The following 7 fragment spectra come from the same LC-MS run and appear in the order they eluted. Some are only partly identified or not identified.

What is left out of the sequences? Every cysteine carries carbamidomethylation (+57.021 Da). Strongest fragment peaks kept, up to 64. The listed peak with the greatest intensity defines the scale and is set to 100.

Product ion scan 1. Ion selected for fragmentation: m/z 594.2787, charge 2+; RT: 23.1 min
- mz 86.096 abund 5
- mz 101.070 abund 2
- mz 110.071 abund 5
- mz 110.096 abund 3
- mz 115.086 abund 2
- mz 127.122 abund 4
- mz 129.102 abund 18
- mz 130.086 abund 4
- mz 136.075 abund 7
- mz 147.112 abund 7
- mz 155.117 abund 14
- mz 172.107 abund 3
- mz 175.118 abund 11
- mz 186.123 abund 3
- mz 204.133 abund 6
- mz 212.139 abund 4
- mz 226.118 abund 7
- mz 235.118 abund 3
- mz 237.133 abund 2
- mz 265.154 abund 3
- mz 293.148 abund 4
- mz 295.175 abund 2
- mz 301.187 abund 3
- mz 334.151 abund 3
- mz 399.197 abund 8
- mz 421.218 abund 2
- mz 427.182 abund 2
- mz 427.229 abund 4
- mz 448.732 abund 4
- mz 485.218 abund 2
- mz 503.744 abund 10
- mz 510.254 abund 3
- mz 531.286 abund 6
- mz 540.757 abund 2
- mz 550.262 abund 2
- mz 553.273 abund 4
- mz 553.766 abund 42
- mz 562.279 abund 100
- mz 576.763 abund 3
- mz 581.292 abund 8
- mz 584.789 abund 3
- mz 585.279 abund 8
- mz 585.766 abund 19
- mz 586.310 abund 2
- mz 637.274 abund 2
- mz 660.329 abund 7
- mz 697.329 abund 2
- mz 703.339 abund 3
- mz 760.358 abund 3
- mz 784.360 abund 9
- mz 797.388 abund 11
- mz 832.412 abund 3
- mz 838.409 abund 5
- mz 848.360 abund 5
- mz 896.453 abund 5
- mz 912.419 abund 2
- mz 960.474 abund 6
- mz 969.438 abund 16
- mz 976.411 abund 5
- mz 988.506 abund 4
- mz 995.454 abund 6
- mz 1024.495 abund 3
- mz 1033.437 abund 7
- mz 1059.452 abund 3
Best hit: [Delta:H(2)C(2)]-KGQSFEYM[Oxidation]R, probability 0.50
Peak annotations: 101.070 [imm Q], 127.122 [a1], 136.075 [imm Y], 155.117 [b1], 175.118 [y1], 212.139 [b2], 421.218 [y3-64], 427.229 [b4], 485.218 [y3], 550.262 [y4-64], 562.279 [p-64^2], 585.766 [p-17^2], 697.329 [y5-64], 703.339 [b6], 784.360 [y6-64], 848.360 [y6], 912.419 [y7-64], 969.438 [y8-64], 976.411 [y7], 1033.437 [y8]

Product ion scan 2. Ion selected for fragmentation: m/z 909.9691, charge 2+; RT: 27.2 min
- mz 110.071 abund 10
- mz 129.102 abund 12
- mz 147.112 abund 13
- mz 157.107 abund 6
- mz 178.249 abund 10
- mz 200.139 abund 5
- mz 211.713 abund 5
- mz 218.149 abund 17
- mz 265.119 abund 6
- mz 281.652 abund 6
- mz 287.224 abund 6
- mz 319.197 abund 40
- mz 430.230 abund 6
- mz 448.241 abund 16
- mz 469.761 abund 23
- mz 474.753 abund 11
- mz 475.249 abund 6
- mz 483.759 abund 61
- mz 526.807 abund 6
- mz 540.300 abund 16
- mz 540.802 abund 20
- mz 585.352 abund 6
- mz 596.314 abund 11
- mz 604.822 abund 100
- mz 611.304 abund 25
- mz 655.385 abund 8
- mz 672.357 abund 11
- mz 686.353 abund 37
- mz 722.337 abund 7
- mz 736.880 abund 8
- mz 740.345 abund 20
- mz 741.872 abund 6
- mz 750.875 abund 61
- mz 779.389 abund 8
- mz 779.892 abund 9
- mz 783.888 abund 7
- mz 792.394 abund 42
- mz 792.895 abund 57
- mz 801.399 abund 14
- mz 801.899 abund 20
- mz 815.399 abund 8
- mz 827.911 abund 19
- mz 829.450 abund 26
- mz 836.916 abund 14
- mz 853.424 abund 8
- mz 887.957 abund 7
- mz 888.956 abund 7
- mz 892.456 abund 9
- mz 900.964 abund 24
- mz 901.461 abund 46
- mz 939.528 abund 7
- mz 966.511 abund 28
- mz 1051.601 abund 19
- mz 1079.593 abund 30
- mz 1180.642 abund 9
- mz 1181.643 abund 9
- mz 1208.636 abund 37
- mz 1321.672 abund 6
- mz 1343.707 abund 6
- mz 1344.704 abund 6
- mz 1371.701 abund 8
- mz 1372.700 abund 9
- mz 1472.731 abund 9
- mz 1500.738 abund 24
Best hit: RGITINSSHIEYETAK, probability 0.99
Molecular formula: C78H127N23O27
Share of listed intensity explained: 85%
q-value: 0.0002
Protein match: Elongation factor Tu (tuf, A0A2A6EK37)
Protein positions: 61-76
Order not fixed by the main ion series: R1-N6
Peak annotations: 110.071 [imm H], 129.102 [y1-18], 147.112 [y1], 200.139 [y2-18], 218.149 [y2], 319.197 [y3], 430.230 [y4-18], 448.241 [y4], 474.753 [b9-18^2], 475.249 [b9-17^2], 483.759 [b9^2], 540.300 [b10^2], 540.802 [b10^2 13C], 596.314 [b11-17^2], 604.822 [b11^2], 611.304 [y5], 655.385 [b6], 686.353 [b12^2], 722.337 [y6-18], 740.345 [y6], 741.872 [b13-18^2], 750.875 [b13^2], 792.394 [b14-18^2], 792.895 [b14-18^2 13C], 801.399 [b14^2], 801.899 [b14^2 13C], 827.911 [b15-18^2], 829.450 [b8], 836.916 [b15^2], 853.424 [y7], 900.964 [p-18^2], 901.461 [p-17^2], 966.511 [b9], 1051.601 [a10], 1079.593 [b10], 1180.642 [a11], 1181.643 [a11 13C], 1208.636 [b11], 1343.707 [a12], 1344.704 [a12 13C], 1371.701 [b12], 1372.700 [b12 13C], 1500.738 [b13]

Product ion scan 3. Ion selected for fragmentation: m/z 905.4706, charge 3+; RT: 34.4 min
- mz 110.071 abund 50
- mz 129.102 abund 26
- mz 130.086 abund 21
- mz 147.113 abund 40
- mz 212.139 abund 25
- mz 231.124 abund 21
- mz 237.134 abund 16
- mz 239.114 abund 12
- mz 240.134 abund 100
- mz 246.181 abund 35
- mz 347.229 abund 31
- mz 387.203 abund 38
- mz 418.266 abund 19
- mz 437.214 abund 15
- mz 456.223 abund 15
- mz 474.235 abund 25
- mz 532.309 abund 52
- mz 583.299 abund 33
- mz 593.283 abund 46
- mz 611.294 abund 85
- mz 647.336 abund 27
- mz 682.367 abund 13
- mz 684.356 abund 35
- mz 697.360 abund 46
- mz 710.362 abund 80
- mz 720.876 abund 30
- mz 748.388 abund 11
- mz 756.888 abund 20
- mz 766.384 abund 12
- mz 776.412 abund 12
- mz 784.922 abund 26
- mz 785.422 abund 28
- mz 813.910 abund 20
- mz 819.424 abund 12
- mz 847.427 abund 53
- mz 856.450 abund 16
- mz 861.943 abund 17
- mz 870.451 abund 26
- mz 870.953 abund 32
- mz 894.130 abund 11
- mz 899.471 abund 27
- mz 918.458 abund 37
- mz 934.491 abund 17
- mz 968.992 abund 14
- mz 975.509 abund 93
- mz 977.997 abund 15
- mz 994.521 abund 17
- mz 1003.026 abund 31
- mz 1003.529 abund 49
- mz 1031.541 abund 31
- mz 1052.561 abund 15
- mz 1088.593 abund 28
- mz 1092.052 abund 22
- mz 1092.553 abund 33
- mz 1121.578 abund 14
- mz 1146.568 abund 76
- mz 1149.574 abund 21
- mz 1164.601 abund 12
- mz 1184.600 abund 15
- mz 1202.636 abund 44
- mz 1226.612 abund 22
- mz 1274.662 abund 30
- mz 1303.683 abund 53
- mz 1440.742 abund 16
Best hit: [Delta:H(2)C(2)]-VNFSHVHAIDKHTNLAGSIDNATVK, probability 0.90
Share of listed intensity explained: 92%
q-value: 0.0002
Order not fixed by the main ion series: V1-N2, A16-S18
Peak annotations: 110.071 [imm H], 129.102 [y1-18], 130.086 [y1-17], 147.113 [y1], 212.139 [a2], 237.134 [int(HV)], 239.114 [int(HT)], 240.134 [b2], 246.181 [y2], 347.229 [y3], 387.203 [b3], 418.266 [y4], 437.214 [int(HAID)], 456.223 [b4-18], 474.235 [b4], 532.309 [y5], 583.299 [a5], 593.283 [b5-18], 611.294 [b5], 647.336 [y6], 682.367 [a6], 697.360 [b12-18^2], 710.362 [b6], 720.876 [y14^2], 756.888 [b13^2], 776.412 [y15-17^2], 784.922 [y15^2], 785.422 [y15^2 13C], 813.910 [b14^2], 819.424 [a7], 847.427 [b7], 861.943 [b15-17^2], 870.451 [b15^2], 870.953 [b15^2 13C], 899.471 [p-18^3], 918.458 [b8], 968.992 [b18-18^2], 975.509 [y10], 977.997 [b18^2], 994.521 [y19-17^2], 1003.026 [y19^2], 1003.529 [y19^2 13C], 1031.541 [b9], 1052.561 [y20^2], 1088.593 [y11], 1092.052 [b20^2], 1092.553 [b20^2 13C], 1146.568 [b10], 1164.601 [y22^2], 1184.600 [b22^2], 1202.636 [y12], 1226.612 [b23-17^2], 1274.662 [b11], 1303.683 [y13], 1440.742 [y14]

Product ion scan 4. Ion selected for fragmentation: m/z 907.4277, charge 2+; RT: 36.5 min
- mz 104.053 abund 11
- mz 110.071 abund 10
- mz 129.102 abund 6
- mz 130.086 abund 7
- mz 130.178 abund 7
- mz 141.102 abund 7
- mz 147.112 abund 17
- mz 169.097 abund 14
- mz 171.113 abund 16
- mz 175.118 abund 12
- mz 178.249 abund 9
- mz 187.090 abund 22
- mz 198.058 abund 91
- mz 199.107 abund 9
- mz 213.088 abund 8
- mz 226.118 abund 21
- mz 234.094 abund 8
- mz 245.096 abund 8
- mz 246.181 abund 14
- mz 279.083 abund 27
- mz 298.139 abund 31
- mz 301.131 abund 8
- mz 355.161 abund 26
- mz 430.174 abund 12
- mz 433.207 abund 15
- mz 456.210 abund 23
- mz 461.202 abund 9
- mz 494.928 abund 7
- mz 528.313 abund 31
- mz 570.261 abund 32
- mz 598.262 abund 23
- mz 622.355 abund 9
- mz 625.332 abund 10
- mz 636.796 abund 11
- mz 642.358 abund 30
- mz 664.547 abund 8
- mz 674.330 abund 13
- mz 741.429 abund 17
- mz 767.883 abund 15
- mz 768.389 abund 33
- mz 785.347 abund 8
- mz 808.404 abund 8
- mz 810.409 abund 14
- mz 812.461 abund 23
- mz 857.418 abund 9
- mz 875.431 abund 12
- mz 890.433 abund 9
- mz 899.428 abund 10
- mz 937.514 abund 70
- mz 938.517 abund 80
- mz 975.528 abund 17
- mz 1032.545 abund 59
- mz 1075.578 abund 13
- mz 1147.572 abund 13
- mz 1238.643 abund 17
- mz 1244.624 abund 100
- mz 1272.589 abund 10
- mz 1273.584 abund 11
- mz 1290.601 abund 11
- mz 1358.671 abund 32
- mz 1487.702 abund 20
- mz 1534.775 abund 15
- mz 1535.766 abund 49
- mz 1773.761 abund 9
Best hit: TPQENPDGYAVNPIE[Methyl]R, probability 0.85
Molecular formula: C78H120N22O28
Share of listed intensity explained: 34%
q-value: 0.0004
Order not fixed by the main ion series: T1-P2, P13-E15
Peak annotations: 171.113 [a2], 175.118 [y1], 199.107 [b2], 355.161 [int(PQE)], 456.210 [b4], 528.313 [y4], 625.332 [y5-17], 642.358 [y5], 741.429 [y6], 812.461 [y7], 975.528 [y8], 1032.545 [y9], 1147.572 [y10], 1244.624 [y11], 1358.671 [y12], 1487.702 [y13]

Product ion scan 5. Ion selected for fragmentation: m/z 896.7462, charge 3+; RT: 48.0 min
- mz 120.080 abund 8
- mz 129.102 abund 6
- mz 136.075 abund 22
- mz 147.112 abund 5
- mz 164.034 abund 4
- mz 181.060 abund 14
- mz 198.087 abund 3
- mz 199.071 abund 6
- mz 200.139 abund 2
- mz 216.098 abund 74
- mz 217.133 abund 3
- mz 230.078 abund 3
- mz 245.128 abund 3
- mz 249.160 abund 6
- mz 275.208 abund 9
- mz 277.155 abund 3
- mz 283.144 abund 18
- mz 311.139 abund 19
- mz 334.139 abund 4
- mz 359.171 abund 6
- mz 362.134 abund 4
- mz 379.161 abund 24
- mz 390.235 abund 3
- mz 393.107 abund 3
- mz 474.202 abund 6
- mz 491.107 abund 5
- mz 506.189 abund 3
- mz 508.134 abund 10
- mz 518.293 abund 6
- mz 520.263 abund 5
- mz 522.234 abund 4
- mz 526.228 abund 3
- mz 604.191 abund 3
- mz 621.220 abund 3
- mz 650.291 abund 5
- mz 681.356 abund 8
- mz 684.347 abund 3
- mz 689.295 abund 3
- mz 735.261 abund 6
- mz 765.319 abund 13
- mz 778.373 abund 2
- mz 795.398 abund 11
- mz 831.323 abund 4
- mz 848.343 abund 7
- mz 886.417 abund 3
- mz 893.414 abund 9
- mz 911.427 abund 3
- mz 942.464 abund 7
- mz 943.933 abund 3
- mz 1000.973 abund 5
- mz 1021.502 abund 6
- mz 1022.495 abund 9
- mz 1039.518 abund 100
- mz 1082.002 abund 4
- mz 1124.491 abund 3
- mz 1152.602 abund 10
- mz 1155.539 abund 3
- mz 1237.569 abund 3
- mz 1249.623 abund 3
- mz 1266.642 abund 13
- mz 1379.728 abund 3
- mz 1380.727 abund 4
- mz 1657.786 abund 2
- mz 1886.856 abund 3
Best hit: SQYFYIDNDM[Dioxidation]INIPFNYQDKK, probability 0.85
Molecular formula: C122H174N28O39S
Share of listed intensity explained: 86%
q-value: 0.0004
Order not fixed by the main ion series: S1-Q2, D9-M10
Peak annotations: 120.080 [imm F], 129.102 [y1-18], 136.075 [imm Y], 147.112 [y1], 198.087 [b2-18], 199.071 [b2-17], 216.098 [b2], 217.133 [int(PF-28)], 230.078 [int(DN)], 245.128 [int(PF)], 249.160 [int(YI-28)], 275.208 [y2], 277.155 [int(YI)], 283.144 [int(YF-28)], 311.139 [int(YF)], 359.171 [int(PFN)], 362.134 [b3-17], 379.161 [b3], 390.235 [y3], 393.107 [int(NDM[Dioxidation])], 474.202 [int(YFY)], 506.189 [int(NDM[Dioxidation]I)], 508.134 [int(DNDM[Dioxidation])], 518.293 [y4], 520.263 [y8^2], 522.234 [int(PFNY)], 526.228 [b4], 650.291 [int(PFNYQ)], 681.356 [y5], 689.295 [b5], 765.319 [int(PFNYQD)], 778.373 [y6-17], 795.398 [y6], 886.417 [y14^2], 942.464 [y7], 943.933 [y15^2], 1021.502 [y8-18], 1022.495 [y8-17], 1039.518 [y8], 1082.002 [y17^2], 1152.602 [y9], 1155.539 [y18^2], 1249.623 [y10-17], 1266.642 [y10], 1379.728 [y11], 1380.727 [y11 13C], 1657.786 [y13], 1886.856 [y15]

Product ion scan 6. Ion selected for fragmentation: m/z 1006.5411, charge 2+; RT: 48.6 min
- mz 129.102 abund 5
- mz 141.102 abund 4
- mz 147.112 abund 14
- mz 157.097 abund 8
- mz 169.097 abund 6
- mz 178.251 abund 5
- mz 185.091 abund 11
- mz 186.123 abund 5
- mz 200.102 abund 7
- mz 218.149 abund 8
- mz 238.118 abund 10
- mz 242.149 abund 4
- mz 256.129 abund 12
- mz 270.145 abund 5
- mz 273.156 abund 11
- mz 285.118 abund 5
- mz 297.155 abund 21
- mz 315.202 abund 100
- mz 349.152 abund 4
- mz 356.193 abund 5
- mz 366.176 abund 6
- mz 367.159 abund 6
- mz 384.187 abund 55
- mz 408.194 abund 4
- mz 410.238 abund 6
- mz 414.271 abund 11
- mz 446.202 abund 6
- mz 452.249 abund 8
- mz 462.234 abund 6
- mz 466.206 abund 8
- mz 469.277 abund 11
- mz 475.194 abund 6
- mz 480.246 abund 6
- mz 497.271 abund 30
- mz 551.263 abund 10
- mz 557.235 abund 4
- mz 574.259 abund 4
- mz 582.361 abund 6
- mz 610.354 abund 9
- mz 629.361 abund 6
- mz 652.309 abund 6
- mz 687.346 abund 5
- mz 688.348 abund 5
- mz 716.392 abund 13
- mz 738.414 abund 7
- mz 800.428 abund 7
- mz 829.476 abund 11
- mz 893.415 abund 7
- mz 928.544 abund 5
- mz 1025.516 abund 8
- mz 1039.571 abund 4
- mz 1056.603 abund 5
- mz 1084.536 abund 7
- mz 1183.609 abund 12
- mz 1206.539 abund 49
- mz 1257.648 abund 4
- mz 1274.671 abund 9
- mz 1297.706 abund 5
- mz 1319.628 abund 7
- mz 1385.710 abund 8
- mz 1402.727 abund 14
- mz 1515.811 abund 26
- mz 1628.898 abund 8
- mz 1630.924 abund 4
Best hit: SPAQILQW[Dioxidation]QVLSNTVPAK, probability 0.90
Molecular formula: C90H146N24O28
Share of listed intensity explained: 75%
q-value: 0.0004
Protein match: Kappa-casein (CSN3, P02668)
Protein positions: 90-107
Order not fixed by the main ion series: S1-P2, N13-T14
Peak annotations: 129.102 [y1-18], 141.102 [int(PA-28)], 147.112 [y1], 157.097 [a2], 169.097 [int(PA)], 185.091 [b2], 200.102 [int(AQ)], 218.149 [y2], 238.118 [b3-18], 242.149 [int(QI)], 256.129 [b3], 297.155 [int(PAQ)], 315.202 [y3], 356.193 [a4], 366.176 [b4-18], 367.159 [b4-17], 384.187 [b4], 410.238 [int(PAQI)], 414.271 [y4], 446.202 [int(W[Dioxidation]QV)], 469.277 [a5], 475.194 [int(QW[Dioxidation]Q)], 480.246 [b5-17], 497.271 [b5], 574.259 [int(QW[Dioxidation]QV)], 582.361 [a6], 610.354 [b6], 629.361 [y6], 716.392 [y7], 738.414 [b7], 829.476 [y8], 928.544 [y9], 1039.571 [y10-17], 1056.603 [y10], 1084.536 [b9], 1183.609 [b10], 1257.648 [y11-17], 1274.671 [y11], 1385.710 [y12-17], 1402.727 [y12], 1515.811 [y13], 1628.898 [y14]

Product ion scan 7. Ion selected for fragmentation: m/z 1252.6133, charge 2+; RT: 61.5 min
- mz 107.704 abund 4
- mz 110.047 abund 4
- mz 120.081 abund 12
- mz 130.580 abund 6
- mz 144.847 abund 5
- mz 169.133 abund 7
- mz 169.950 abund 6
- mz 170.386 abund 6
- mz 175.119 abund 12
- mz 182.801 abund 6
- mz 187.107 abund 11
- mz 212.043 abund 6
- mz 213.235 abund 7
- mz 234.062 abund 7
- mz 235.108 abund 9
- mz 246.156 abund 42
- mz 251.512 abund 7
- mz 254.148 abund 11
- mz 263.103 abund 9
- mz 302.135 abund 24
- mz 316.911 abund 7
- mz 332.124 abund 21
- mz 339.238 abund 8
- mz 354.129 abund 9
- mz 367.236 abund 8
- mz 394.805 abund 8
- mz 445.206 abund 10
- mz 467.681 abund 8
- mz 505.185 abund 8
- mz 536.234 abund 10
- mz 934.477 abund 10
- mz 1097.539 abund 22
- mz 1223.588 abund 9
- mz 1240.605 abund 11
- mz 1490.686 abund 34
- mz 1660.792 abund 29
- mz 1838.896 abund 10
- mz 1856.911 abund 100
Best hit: SVNFSIPVGLSYE[Methyl]YANFQLDAR, probability 0.40
Peak annotations: 120.081 [imm F], 175.119 [y1], 187.107 [b2], 235.108 [int(FS)], 246.156 [y2], 254.148 [int(PVG)], 367.236 [int(IPVG)], 934.477 [y8], 1097.539 [y9], 1240.605 [y10], 1490.686 [y12], 1660.792 [y14], 1838.896 [y16-18], 1856.911 [y16]

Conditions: This one is from Prevotella intermedia ATCC 25611 = DSM 20706. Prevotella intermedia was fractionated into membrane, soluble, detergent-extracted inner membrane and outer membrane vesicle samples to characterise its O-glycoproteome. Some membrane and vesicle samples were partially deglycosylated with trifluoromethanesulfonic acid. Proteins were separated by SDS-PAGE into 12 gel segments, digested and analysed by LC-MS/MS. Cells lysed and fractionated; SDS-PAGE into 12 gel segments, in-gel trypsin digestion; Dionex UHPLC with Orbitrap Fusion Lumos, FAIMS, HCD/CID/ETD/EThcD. Recorded for this sample: strain: ATCC 25611. Protein digestion was performed with trypsin. Data acquired on Orbitrap Fusion Lumos.